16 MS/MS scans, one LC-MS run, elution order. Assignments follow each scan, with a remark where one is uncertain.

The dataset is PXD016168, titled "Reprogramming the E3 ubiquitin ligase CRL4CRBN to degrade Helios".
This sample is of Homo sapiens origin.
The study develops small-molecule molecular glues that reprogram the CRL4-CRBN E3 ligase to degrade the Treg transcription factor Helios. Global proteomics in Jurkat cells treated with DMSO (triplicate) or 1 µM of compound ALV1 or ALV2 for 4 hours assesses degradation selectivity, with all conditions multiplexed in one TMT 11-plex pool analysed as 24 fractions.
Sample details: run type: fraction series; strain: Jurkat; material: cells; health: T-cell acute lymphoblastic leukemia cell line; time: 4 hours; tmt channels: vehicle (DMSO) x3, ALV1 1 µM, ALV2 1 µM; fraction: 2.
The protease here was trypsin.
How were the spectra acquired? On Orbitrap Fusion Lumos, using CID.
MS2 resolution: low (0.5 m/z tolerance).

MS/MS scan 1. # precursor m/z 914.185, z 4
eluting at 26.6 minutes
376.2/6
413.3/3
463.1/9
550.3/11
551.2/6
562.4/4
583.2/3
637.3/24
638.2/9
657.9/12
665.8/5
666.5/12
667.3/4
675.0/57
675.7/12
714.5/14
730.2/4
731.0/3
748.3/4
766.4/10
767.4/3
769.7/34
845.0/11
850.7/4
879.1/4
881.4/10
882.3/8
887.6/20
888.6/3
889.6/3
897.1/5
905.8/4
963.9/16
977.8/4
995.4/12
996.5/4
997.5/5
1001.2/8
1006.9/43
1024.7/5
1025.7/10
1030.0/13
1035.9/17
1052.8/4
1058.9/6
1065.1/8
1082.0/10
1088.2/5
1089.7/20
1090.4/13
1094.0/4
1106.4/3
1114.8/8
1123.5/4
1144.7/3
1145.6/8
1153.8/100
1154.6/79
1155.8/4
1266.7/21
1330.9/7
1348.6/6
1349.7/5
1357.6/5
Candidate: (tmt)-SSSHNTVNEELPHNC(cam)IEQPQQNDESSSK(tmt)
How sure: confident, 99%
Alternative assignments: none close
Annotated peaks: y2 or a3 463.1, y3 550.3, y8^2 562.4, y4 637.3, y4 13C 638.2, b10^2 657.9, y10^2 675.0, b11^2 714.5, y5-H2O 748.3, y5 766.4, y5 13C 767.4, b18^3 769.7, y6 881.4, y7 995.4, y7 13C 996.5, b24^3 1006.9, b17^2 1089.7, y8-NH3 1106.4, y8 1123.5, b18^2 1153.8, y10 1348.6, y10 13C 1349.7

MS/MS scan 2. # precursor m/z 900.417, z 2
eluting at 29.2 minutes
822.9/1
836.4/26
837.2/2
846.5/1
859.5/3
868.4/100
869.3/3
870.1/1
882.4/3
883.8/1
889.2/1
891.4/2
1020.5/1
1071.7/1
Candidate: (tmt)-M(ox)GQM(ox)AMGGAMGINNR
How sure: tentative, 40%
Alternative assignments: (tmt)-M(ox)GQMAM(ox)GGAMGINNR - doubtful, 5%; (tmt)-MGQM(ox)AM(ox)GGAMGINNR - doubtful, 5%
The doubt is over which residue is modified.
Annotated peaks for the leading candidate: none

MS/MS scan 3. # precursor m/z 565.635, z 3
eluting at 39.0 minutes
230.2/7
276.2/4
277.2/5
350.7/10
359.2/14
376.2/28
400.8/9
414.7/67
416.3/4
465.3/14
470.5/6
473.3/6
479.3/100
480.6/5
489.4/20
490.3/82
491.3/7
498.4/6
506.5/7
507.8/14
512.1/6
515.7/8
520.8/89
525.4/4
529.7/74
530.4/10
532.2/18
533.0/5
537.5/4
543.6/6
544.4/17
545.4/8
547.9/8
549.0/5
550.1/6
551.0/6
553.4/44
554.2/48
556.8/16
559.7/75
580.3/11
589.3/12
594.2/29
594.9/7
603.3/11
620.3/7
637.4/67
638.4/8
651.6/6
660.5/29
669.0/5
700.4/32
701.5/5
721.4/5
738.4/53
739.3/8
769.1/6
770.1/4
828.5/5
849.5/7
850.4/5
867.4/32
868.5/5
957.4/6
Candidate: (tmt)-EGHFQETFNK(tmt)
How sure: confident, 99%
Alternative assignments: none close
Annotated peaks: b3^2 277.2, b4^2 350.7, b1 359.2, y1 376.2, b5^2 414.7, b2 416.3, y2-NH3 473.3, b6^2 479.3, y6-H2O^2 489.4, y2 490.3, y2 13C 491.3, y6^2 498.4, b7-H2O^2 520.8, b7^2 529.7, b3 553.4, parent-H2O^3 559.7, b8-H2O^2 594.2, b8^2 603.3, y3-NH3 620.3, y3 637.4, y3 13C 638.4, b9^2 660.5, y9^2 669.0, b4 700.4, b4 13C 701.5, y4-NH3 721.4, y4 738.4, y4 13C 739.3, b5 828.5, y5-H2O 849.5, y5-H2O 13C 850.4, y5 867.4, y5 13C 868.5, b6 957.4

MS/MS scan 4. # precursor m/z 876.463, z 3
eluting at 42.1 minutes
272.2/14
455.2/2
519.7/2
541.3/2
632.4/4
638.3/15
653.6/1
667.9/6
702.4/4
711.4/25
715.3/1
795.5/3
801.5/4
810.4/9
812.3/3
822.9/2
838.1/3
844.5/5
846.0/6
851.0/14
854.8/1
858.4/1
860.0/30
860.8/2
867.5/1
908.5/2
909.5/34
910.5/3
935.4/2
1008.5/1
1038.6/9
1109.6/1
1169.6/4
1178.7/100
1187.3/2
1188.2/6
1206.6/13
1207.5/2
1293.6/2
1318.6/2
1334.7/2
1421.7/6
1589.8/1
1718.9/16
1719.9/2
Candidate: (tmt)-RPEAGGGALPQASPTVPPPGSSDPR
How sure: fairly confident, 90%
Alternative assignments: none close
Annotated peaks: y2 272.2, b11^2 632.4, y13-H2O^2 638.3, b12^2 667.9, b13-H2O^2 702.4, b13^2 711.4, y7 715.3, b15-H2O^2 801.5, b15^2 810.4, y8 812.3, b16-H2O^2 851.0, b16^2 860.0, y9 909.5, y9 13C 910.5, y10 1008.5, b9 1038.6, y11 1109.6, b23-H2O^2 1169.6, b23^2 1178.7, y12 1206.6, y12 13C 1207.5, y13 1293.6, b12 1334.7, b13 1421.7, y16 1589.8, b16 1718.9, b16 13C 1719.9

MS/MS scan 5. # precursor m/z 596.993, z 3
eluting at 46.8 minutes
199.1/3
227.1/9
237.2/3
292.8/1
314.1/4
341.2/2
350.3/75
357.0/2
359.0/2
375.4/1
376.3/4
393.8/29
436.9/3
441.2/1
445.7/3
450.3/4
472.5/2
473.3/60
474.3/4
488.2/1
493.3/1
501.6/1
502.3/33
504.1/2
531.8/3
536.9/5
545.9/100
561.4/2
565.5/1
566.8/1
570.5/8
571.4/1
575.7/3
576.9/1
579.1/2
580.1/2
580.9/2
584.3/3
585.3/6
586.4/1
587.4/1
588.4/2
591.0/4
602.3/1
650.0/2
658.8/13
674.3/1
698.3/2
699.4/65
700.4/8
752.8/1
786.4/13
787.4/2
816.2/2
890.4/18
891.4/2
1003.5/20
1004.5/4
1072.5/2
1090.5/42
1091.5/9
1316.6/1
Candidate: (tmt)-VEESSEISPEPK(tmt)
How sure: confident, 99%
Alternative assignments: none close
Annotated peaks: y2^2 237.2, y4^2 350.3, y1 376.3, y5^2 393.8, b6-H2O^2 436.9, b6^2 445.7, y6^2 450.3, y2 473.3, y2 13C 474.3, b7^2 502.3, b8-H2O^2 536.9, b8^2 545.9, y3-H2O 584.3, parent-H2O^3 591.0, b10^2 658.8, y4 699.4, y4 13C 700.4, y5 786.4, y5 13C 787.4, b6 890.4, b6 13C 891.4, b7 1003.5, b7 13C 1004.5, b8-H2O 1072.5, b8 1090.5, b8 13C 1091.5

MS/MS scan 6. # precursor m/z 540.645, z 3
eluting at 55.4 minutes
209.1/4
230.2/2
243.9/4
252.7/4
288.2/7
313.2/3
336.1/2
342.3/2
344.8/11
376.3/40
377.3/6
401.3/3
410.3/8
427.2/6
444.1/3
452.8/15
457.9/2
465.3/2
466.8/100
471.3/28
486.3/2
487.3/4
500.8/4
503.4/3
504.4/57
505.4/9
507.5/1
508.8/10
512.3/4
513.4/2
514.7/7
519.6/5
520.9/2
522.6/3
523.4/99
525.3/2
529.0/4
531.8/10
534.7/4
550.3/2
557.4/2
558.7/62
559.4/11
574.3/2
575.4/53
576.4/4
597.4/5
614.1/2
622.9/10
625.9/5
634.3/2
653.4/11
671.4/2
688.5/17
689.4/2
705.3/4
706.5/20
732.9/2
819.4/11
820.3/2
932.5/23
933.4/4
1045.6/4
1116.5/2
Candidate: (tmt)-QEM(ox)ANILAQK(tmt)
How sure: confident, 99%
Alternative assignments: none close
Annotated peaks: y2^2 252.7, y3^2 288.2, y4^2 344.8, y1 376.3, y1 13C 377.3, b5^2 410.3, b6^2 466.8, y2-H2O 486.3, y2 504.4, y2 13C 505.4, b7^2 523.4, y3-H2O 557.4, b8^2 558.7, y3 575.4, y3 13C 576.4, b9^2 or y9-H2O^2 622.9, b3 634.3, y4 688.5, y4 13C 689.4, b4 705.3, b5 819.4, b5 13C 820.3, b6 932.5, b6 13C 933.4, b7 1045.6

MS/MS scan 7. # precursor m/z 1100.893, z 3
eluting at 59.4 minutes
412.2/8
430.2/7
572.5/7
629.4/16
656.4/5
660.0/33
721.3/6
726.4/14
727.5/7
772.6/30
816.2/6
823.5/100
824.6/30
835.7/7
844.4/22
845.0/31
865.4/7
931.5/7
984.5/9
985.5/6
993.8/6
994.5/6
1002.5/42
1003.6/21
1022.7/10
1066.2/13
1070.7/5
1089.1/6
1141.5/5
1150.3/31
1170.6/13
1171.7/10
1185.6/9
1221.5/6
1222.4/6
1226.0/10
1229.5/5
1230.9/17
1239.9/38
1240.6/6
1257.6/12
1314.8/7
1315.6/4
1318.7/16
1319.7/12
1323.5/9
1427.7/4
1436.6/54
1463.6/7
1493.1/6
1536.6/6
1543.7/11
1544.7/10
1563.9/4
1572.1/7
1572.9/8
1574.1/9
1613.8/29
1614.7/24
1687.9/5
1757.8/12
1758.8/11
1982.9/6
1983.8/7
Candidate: (tmt)-SLPESTSAPASGPSDGSPQPC(cam)THPPGPVK(tmt)
How sure: confident, 99%
Alternative assignments: none close
Annotated peaks: b2 430.2, y3 572.5, y4 629.4, b4 656.4, y10^2 660.0, y5 726.4, y5 13C 727.5, y12^2 772.6, y6 823.5, y6 13C 824.6, b6 or y14^2 844.4, b7 931.5, b8-H2O 984.5, b8-H2O 13C 985.5, y17^2 994.5, b8 1002.5, b8 13C 1003.6, y18^2 1022.7, y19^2 1066.2, y21^2 1150.3, b10 1170.6, b10 13C 1171.7, y22^2 1185.6, b23-H2O^2 or b23-NH3^2 1230.9, b23^2 1239.9, b11-NH3 1240.6, b11 1257.6, y10 1318.7, y10 13C 1319.7, y25^2 1323.5, y27^2 1436.6, y12 1543.7, y12 13C 1544.7, b15 1613.8, b15 13C 1614.7, y14 1687.9, b17 1757.8, b17 13C 1758.8, b19 1982.9, b19 13C 1983.8

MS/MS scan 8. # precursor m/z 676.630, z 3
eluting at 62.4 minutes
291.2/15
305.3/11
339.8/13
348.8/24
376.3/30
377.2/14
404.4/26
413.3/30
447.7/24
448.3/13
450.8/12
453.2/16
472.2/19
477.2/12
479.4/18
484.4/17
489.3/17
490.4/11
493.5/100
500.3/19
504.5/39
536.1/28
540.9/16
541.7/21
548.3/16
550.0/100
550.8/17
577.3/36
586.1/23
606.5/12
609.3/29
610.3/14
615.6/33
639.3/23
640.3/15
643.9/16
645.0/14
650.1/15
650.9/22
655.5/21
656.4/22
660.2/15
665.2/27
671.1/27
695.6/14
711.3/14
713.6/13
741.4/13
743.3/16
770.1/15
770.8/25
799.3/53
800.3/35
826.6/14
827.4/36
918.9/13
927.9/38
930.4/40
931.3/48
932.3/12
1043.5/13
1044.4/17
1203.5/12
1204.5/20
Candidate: (tmt)-NQHSEC(cam)LMC(cam)WYDR
How sure: confident, 99%
Alternative assignments: none close
Annotated peaks: b3^2 305.3, b4^2 348.8, b5^2 413.3, y3 453.2, b2 472.2, b6-H2O^2 484.4, b6^2 493.5, b7-H2O^2 540.9, b7^2 550.0, b8-H2O^2 606.5, b3 609.3, b3 13C 610.3, b8^2 615.6, y4 639.3, b9^2 695.6, y5 799.3, y5 13C 800.3, b12^2 927.9, y6 930.4, y7 1043.5, y8 1203.5

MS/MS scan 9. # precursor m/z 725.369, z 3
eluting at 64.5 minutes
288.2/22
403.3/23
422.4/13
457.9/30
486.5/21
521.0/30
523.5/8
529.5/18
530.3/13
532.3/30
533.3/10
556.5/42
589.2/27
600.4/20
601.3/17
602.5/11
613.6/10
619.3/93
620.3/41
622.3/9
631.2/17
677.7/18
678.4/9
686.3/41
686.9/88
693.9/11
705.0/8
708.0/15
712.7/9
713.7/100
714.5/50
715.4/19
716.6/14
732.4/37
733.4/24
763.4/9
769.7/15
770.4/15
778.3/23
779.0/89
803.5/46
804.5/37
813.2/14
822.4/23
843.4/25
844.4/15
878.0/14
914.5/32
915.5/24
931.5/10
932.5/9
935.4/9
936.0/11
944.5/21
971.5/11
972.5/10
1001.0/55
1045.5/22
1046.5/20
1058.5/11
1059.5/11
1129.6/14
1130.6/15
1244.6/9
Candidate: (tmt)-EQLDQAGSANQALSEDIR
How sure: confident, 99%
Alternative assignments: none close
Annotated peaks: y2 288.2, y3 403.3, y9^2 523.5, y4 532.3, y4 13C 533.3, b9-H2O^2 556.5, b3 600.4, b10-H2O^2 613.6, y5 619.3, y5 13C 620.3, y12^2 631.2, b11^2 686.3, y6 732.4, b13^2 778.3, y7 803.5, b5 843.4, b6 914.5, b6 13C 915.5, y8 931.5, b7 971.5, y9 1045.5, b8 1058.5, b9 1129.6

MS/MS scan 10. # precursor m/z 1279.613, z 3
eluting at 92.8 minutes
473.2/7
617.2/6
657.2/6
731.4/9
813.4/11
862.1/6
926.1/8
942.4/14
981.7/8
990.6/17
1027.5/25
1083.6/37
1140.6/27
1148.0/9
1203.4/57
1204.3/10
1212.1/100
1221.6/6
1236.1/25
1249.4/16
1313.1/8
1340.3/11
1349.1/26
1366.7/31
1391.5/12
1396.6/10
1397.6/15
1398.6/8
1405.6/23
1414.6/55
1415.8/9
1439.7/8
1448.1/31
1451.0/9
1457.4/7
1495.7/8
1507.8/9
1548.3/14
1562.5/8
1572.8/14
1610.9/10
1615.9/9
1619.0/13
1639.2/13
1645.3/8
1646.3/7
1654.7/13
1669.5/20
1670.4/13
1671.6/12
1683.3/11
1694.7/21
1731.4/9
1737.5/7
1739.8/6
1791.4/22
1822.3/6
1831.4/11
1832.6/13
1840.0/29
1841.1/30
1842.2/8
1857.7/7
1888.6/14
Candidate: (tmt)-ENSGPVENGVSDQEGEEQAREPELPC(cam)GLAPAVSR
How sure: confident, 99%
Alternative assignments: none close
Annotated peaks: b2 473.2, b4 617.2, b6 813.4, y16^2 862.1, y17^2 926.1, b7 942.4, y18^2 990.6, y10 1027.5, y20^2 1083.6, y11 1140.6, y21^2 1148.0, y22^2 1212.1, b21^2 1236.1, y24^2 1313.1, b23^2 1349.1, y13 1366.7, y26^2 1391.5, b12-H2O or b24-H2O^2 1396.6, b12-NH3 1397.6, b12-NH3 13C 1398.6, b24^2 1405.6, b12 1414.6, b12 13C 1415.8, y27^2 1448.1, y14 1495.7, y29^2 or b27^2 1562.5, y30^2 1610.9, b28^2 1619.0, y31^2 1639.2, b29^2 or b14-NH3 1654.7, b30-NH3^2 or b30-H2O^2 1694.7, y33^2 1739.8, b16 1857.7

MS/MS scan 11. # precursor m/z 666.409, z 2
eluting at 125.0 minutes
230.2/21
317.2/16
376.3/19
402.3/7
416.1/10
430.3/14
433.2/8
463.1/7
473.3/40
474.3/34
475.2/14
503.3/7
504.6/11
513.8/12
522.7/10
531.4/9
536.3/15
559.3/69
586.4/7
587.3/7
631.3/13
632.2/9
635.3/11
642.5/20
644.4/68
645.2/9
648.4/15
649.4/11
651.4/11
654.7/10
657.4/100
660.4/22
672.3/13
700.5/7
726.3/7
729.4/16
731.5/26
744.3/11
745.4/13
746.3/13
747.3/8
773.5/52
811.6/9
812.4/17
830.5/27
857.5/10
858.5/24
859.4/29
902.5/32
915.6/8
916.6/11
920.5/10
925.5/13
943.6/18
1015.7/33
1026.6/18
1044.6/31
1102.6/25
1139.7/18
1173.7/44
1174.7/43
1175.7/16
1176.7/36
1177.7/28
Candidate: (tmt)-SIELGTLTIR
How sure: confident, 99%
Alternative assignments: none close
Annotated peaks: b1 317.2, a2 402.3, b2 430.3, a3 531.4, b3 559.3, y5-NH3 586.4, parent-H2O^2 657.4, y6 660.4, b4 672.3, b5 729.4, y7 773.5, b6-H2O 812.4, b6 830.5, y8 902.5, a7 915.6, b7-H2O 925.5, b7 943.6, y9 1015.7, b8-H2O 1026.6, b8 1044.6, b9-H2O 1139.7

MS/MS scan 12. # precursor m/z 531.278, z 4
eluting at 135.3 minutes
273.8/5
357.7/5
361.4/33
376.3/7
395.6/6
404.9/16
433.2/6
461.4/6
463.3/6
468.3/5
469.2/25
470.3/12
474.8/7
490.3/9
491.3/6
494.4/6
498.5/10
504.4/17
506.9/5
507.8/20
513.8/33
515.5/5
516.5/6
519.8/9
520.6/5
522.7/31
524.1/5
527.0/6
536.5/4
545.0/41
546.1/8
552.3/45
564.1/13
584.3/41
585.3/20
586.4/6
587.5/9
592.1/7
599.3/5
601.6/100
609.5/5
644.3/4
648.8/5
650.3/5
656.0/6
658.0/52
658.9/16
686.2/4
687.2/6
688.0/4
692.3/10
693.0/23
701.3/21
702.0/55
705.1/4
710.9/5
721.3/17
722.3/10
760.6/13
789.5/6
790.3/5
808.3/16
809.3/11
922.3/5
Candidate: (tmt)-C(cam)RPALC(cam)TLLSHDFFR
How sure: confident, 99%
Alternative assignments: none close
Annotated peaks: y5^2 361.4, y6^2 404.9, y7^2 461.4, y3 469.2, b11^3 513.8, b7^2 545.0, b12^3 552.3, y4 584.3, y4 13C 585.3, b8^2 601.6, b9^2 658.0, b10-H2O^2 692.3, b10^2 701.3, y11^2 705.1, y5 721.3, y6 808.3

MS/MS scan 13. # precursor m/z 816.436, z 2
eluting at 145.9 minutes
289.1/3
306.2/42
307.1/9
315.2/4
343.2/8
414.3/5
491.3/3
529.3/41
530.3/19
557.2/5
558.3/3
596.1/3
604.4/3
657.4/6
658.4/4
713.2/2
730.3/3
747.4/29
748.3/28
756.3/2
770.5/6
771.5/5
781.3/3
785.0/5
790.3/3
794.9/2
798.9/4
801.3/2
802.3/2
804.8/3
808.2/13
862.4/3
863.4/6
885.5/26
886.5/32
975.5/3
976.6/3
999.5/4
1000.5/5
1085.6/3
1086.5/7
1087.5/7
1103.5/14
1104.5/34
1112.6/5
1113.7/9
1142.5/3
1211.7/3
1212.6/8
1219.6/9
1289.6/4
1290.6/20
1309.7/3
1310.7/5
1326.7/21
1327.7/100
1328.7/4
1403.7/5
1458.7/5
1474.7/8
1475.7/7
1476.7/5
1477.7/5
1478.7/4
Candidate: (tmt)-IADQLDNIVDMR
How sure: confident, 99%
Alternative assignments: none close
Annotated peaks: y2-NH3 289.1, y2 306.2, a1 315.2, b1 343.2, b2 414.3, b3 529.3, b3 13C 530.3, b4 657.4, y6-NH3 730.3, y6 747.4, b5 770.5, parent-NH3^2 808.2, y7 862.4, b6 885.5, y8 975.5, b7 999.5, y9-H2O 1085.6, y9-NH3 1086.5, y9 1103.5, b8 1112.6, b9 1211.7, y11 1289.6, b10-NH3 1309.7, b10 1326.7

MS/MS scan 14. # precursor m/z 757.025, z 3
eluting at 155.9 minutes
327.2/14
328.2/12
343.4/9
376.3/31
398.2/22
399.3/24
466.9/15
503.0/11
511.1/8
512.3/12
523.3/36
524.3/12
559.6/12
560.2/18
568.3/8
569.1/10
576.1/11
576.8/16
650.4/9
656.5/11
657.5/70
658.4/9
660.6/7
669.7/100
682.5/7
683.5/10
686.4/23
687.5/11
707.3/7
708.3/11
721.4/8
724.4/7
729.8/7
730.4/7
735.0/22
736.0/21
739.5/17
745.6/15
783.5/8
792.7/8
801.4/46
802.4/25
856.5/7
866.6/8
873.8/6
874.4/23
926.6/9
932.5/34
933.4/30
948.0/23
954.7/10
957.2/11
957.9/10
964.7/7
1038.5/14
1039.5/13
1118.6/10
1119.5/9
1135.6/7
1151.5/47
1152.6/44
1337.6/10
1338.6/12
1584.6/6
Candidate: (tmt)-EFGSADSDLWMDYM(ox)K(tmt)
How sure: confident, 99%
Alternative assignments: none close
Annotated peaks: y1 376.3, y5^2 466.9, y2 523.3, y2 13C 524.3, b4 650.4, b10-H2O^2 660.6, b10^2 669.7, y3 686.4, y3 13C 687.5, b5 721.4, b11^2 735.0, b12^2 792.7, y4 801.4, y4 13C 802.4, y5 932.5, b8 1038.5, y6 1118.6, y6 13C 1119.5, b9 1151.5, b10 1337.6

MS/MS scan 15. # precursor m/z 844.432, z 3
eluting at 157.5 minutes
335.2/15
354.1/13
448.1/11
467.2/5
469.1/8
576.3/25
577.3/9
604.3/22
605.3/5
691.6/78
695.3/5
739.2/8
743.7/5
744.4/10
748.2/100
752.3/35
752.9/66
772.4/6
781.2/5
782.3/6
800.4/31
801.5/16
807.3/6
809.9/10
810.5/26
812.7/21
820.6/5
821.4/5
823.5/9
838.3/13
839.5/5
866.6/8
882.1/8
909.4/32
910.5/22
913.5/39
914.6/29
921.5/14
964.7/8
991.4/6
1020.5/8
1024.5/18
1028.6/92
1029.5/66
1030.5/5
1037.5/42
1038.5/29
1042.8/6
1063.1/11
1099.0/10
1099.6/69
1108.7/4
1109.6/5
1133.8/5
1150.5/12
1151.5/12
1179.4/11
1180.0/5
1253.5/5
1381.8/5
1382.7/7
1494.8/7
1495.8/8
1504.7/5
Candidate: (tmt)-GTSEPVLDPQQIQAFDQLC(cam)R
How sure: confident, 99%
Alternative assignments: none close
Annotated peaks: y2 335.2, y3 448.1, y4 576.3, y4 13C 577.3, b4 604.3, b4 13C 605.3, b11^2 691.6, b12^2 748.2, y12^2 752.3, a6 772.4, b6 800.4, b6 13C 801.5, y13^2 809.9, y6-NH3 821.4, y6 838.3, y6 13C 839.5, y14^2 866.6, y7 909.4, y7 13C 910.5, b7 913.5, b7 13C 914.6, b15^2 921.5, y16^2 964.7, b8 1028.6, b8 13C 1029.5, y8 1037.5, y8 13C 1038.5, b17^2 1042.8, b18^2 1099.0, y9 1150.5, b19^2 1179.4, b10 1253.5, b11 1381.8, b12 1494.8

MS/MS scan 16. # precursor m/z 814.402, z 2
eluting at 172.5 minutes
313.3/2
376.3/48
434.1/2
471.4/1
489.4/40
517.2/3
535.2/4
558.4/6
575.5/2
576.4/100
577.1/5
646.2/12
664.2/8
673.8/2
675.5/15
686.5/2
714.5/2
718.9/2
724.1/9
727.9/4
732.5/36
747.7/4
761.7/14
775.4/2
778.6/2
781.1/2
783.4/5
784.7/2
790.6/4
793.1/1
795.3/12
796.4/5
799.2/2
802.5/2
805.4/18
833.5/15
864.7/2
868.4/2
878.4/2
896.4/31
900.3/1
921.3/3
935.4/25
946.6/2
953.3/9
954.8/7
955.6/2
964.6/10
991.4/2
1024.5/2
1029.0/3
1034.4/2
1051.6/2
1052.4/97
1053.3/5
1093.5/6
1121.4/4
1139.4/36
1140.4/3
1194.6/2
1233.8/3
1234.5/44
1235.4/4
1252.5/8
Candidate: (ac)-MEMTEMTGVSLK(tmt)
How sure: confident, 99%
Alternative assignments: none close
Annotated peaks: y1 376.3, b3 434.1, y2 489.4, b4-H2O 517.2, b4 535.2, y3-H2O 558.4, y3 576.4, b5-H2O 646.2, b5 664.2, y4 675.5, y11^2 727.9, y5 732.5, b6 795.3, b6 13C 796.4, parent-H2O^2 805.4, y6 833.5, b7 896.4, b8-H2O 935.4, b8 953.3, y7 964.6, b9-H2O 1034.4, b9 1052.4, b9 13C 1053.3, y8 1093.5, b10-H2O 1121.4, b10 1139.4, b10 13C 1140.4, y9 1194.6, b11-H2O 1234.5, b11-H2O 13C 1235.4, b11 1252.5